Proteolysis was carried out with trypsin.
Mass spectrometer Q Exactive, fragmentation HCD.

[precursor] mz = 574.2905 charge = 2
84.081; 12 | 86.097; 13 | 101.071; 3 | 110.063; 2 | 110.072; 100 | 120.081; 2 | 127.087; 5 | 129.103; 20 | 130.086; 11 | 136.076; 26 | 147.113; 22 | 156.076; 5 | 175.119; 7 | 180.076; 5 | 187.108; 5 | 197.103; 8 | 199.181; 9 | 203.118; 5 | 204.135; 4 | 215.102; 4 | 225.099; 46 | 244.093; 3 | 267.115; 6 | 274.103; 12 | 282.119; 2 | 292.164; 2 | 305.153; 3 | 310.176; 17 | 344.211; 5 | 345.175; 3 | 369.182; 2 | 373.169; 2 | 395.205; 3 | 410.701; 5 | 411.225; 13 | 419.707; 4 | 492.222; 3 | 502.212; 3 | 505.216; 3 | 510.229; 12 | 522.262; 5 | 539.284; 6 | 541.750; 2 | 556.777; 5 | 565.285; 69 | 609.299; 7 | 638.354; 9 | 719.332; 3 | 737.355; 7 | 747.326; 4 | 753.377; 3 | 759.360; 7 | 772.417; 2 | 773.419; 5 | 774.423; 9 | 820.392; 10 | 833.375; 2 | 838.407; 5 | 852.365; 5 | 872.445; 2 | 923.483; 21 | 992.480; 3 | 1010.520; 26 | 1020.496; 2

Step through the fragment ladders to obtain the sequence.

The precursor appears at m/z 574.2905 with charge 2+; its neutral mass is 1146.566 Da.

y series, C-terminal end first, starting from the mass of water plus a proton (19.018):
y1 147.113: +128.095 = K
y2 310.176: +163.063 = Y
y3 411.225: +101.049 = T
y4 539.284: +128.059 = Q
y5 638.354: +99.070 = V
y6 753.377: +115.023 = D
y8 923.483: +170.106 = a mass that would fit A + V, or G + L/I
y9 1010.520: +87.037 = S
Between the last y ion and the whole peptide (MH+): 137.05 = H

b-ion ladder, read starting at the N-terminus, from a single proton (1.007):
b2 225.099: +224.092 = a mass that would fit H + S
b3 282.119: +57.020 = G
b4 395.205: +113.086 = L/I
b5 510.229: +115.024 = D
b6 609.299: +99.070 = V
b7 737.355: +128.056 = Q
b8 838.407: +101.052 = T
From the last b ion to the whole peptide (MH+, less water): 291.16 = a mass that would fit K + Y

The sequence assigned to this spectrum is HSGLDVQTYK, and its computed mass is 1146.567 Da. The steps do not tell L from I, so the letters chosen there are not shown by the ladders.

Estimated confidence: 99%
Matched peaks: 147.113 y1, 310.176 y2, 411.225 y3, 539.284 y4, 638.354 y5, 753.377 y6, 923.483 y8, 1010.520 y9, 225.099 b2, 282.119 b3, 395.205 b4, 510.229 b5, 609.299 b6, 305.153 b6 2+, 737.355 b7, 369.182 b7 2+, 838.407 b8, 419.707 b8 2+, 129.103 y1-H2O, 130.086 y1-NH3, 292.164 y2-H2O, 522.262 y4-NH3, 492.222 b5-H2O, 820.392 b8-H2O, 410.701 b8-H2O 2+, 197.103 a2, 565.285 precursor-H2O 2+, 187.108 int. DV-CO, 215.102 int. DV, 373.169 int. SGLD, 84.081 imm K-NH3, 86.097 imm L/I, 101.071 imm Q, 110.072 imm H, 136.076 imm Y